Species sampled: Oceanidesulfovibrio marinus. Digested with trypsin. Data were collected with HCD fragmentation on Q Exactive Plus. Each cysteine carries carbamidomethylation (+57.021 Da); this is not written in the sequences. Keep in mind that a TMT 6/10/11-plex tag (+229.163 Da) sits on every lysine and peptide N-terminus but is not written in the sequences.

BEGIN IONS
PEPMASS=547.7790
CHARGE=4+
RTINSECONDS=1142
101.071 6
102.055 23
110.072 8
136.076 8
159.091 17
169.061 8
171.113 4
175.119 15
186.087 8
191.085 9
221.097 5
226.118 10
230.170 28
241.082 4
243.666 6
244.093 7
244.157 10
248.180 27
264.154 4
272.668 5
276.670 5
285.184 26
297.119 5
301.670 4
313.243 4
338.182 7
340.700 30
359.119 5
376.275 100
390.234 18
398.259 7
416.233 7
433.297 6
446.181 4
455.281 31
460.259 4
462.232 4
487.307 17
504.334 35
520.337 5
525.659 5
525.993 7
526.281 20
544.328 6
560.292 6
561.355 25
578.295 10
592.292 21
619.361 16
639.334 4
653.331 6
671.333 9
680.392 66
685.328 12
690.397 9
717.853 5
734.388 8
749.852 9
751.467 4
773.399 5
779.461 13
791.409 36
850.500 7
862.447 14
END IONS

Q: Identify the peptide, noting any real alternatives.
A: M[+15.9949]APSPHGPYWEEGQK (confident, 99%)

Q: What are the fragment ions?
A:
- y1, 376.275
- y2, 504.334
- cleaved tag, 230.170
- y3, 561.355
- imm. E, 102.055
- b9++, 592.292
- y2-NH3, 487.307
- imm. W, 159.091
- b10++, 685.328
- y2-NH3++, 244.157
- b11++, 749.852
- y4, 690.397
- imm. Y, 136.076
- imm. H, 110.072
- y3-NH3, 544.328
- imm. Q, 101.071
- y3-NH3++, 272.668
- b7++, 462.232

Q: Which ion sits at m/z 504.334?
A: The ion at m/z 504.334 is y2, corresponding to the last 2 residues (QK), charge 1+.

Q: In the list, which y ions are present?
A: y1, y2, y3 and y4.

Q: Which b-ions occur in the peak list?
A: b7, b9, b10 and b11.

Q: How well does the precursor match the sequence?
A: Compared with the calculated m/z (547.7779), the error amounts to +2.0 ppm.